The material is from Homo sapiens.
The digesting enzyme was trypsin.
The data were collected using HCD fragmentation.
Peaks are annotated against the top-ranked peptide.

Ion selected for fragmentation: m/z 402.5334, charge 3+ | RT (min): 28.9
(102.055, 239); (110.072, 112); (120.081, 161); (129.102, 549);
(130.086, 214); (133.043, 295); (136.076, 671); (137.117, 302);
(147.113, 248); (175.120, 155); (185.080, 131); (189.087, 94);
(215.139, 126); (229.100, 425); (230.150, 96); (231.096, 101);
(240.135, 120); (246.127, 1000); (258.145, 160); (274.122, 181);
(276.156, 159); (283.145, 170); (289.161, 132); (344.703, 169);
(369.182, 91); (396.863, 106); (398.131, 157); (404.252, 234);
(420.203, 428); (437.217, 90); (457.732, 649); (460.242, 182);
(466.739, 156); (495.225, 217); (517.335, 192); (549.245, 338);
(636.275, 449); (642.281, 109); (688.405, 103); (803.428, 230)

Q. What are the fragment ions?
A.
imm E: 102.055
y1-H2O: 129.102
y1-NH3: 130.086
a1: 133.043
y1: 147.113
a2: 246.127
y2-H2O: 258.145
b2: 274.122
y2: 276.156
y6^2: 344.703
y3: 404.252
y8-H2O^2: 457.732
y8^2: 466.739
y4: 517.335
y6: 688.405
y7: 803.428

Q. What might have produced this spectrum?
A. C(+57.02)LEN(+0.98)GNLKEK - near certain, 99%

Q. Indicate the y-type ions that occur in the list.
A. y1, y2, y3, y4, y6, y7 and y8.

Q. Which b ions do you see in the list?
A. b2.

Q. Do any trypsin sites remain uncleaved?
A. 1 left uncut: after K8.

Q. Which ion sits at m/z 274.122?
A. At m/z 274.122: b2, corresponding to the first 2 residues (CL), charge 1+.